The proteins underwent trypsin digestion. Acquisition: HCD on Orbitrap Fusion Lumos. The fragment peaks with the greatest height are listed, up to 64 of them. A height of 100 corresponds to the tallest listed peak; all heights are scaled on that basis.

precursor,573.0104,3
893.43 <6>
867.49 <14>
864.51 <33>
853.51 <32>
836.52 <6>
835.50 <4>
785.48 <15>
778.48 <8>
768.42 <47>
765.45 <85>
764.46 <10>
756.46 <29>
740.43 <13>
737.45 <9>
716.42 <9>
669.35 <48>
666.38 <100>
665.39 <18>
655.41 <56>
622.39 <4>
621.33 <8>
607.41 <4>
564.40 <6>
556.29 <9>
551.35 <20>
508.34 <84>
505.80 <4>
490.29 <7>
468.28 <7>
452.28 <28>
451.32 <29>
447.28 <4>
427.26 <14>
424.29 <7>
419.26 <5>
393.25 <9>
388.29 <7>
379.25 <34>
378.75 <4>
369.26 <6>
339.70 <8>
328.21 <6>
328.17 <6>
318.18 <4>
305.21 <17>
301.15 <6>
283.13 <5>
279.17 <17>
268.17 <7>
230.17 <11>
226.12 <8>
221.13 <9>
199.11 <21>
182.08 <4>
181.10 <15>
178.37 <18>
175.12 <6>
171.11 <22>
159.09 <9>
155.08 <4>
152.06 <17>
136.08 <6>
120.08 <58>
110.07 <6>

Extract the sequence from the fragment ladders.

The 3+ precursor ion, m/z 573.0104, has neutral mass 1716.009 Da.

Beginning at water plus a proton (19.018), read the y ions from the C-terminus:
y1 451.32: +432.30 = K(+304.21)
y2 508.34: +57.02 = G
y3 655.41: +147.07 = F
y4 756.46: +101.05 = T
y5 853.51: +97.05 = P
Intact peptide (MH+) less the final y ion: 863.51 = an open gap

b ladder as read from the N-terminus, with a proton (1.007) as the base:
b1 452.28: +451.27 = F with the terminal +304.21
b2 551.35: +99.07 = V
b3 666.38: +115.03 = maybe D
b4 765.45: +99.07 = V
b5 864.51: +99.06 = V

Putting the steps together: (+304.21)-FV[115.03 Da]VVPTFGK(+304.21). This is not a full sequence.

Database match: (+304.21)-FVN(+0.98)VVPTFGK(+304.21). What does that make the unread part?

115.03 Da is N(+0.98), whose residues add up to 115.027.
Its calculated mass is 1716.011 Da, and the precursor gives 1716.009.

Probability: 0.99
Peak labels: 451.32 is y1, 508.34 is y2, 655.41 is y3, 328.21 is y3++, 756.46 is y4, 853.51 is y5, 427.26 is y5++, 452.28 is b1, 551.35 is b2, 666.38 is b3, 765.45 is b4, 864.51 is b5, 835.50 is y5-H2O, 468.28 is y6-NH3++, 424.29 is a1, 737.45 is a4, 836.52 is a5, 171.11 is PT-CO internal, 181.10 is PT-H2O internal, 199.11 is PT internal, 120.08 is imm. F, 305.21 is intact tag